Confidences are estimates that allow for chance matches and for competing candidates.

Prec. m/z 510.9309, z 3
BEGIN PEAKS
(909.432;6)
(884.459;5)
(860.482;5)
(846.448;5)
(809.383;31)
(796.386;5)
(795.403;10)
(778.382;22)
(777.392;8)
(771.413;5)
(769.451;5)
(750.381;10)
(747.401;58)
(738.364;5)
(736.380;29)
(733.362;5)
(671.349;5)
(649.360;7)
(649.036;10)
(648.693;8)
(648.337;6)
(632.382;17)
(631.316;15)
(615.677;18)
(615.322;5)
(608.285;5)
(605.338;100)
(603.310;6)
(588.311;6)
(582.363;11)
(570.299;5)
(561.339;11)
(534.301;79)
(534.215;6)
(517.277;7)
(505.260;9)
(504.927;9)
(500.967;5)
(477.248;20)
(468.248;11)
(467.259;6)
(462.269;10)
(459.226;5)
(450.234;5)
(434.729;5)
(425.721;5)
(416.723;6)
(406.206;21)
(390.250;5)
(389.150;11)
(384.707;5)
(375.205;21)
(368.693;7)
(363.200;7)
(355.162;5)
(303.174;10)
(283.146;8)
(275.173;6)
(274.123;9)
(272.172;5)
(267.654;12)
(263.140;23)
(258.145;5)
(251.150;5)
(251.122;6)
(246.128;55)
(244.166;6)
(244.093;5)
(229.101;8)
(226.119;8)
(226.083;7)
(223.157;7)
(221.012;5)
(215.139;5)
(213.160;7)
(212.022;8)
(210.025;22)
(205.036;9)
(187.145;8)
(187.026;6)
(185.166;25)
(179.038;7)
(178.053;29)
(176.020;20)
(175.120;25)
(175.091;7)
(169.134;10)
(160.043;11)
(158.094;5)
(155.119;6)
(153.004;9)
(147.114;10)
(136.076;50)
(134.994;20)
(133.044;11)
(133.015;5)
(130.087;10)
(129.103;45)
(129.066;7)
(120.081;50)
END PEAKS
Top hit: QDKIYFMAGSSRK
Probability: 99%
PTMs: none
Chemical formula: C67H107N19O20S
Calculated mass: 1529.7660 Da
Cleavages seen: 7 of 12
Precursor neutral mass: 1529.771 Da
Order not shown by the fragments: Q1-D2, K3-Y5, G9-S10, S11-R12
Assigned peaks: imm. F (120.081) | y1-H2O+ (129.103) | y1-NH3+ (130.087) | imm. Y (136.076) | y1+ (147.114) | b2-H2O+ (226.083) | b2+ (244.093) | y5++ (267.654) | y6++ (303.174) | b3-NH3+ (355.162) | y7++ (368.693) | y3+ (390.250) | b4-H2O+ (467.259) | b4-NH3+ (468.248) | precursor-H2O+++ (504.927) | precursor-NH3+++ (505.260) | y5-NH3+ (517.277) | y5+ (534.301) | y6-NH3+ (588.311) | y6+ (605.338) | b5-NH3+ (631.316) | b5+ (648.337) | y7+ (736.380) | b6-H2O+ (777.392) | b6-NH3+ (778.382) | b6+ (795.403)

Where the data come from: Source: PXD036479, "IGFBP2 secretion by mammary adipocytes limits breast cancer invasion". The sample originates from Homo sapiens. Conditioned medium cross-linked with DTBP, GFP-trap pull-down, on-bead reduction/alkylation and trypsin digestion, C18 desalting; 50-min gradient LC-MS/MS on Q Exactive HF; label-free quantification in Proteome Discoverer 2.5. Conditions of this sample: material: conditioned medium; extract: GFP-trap immunoprecipitation after DTBP cross-linking. Enzyme used for proteolysis: trypsin. Instrument: Q Exactive HF, HCD.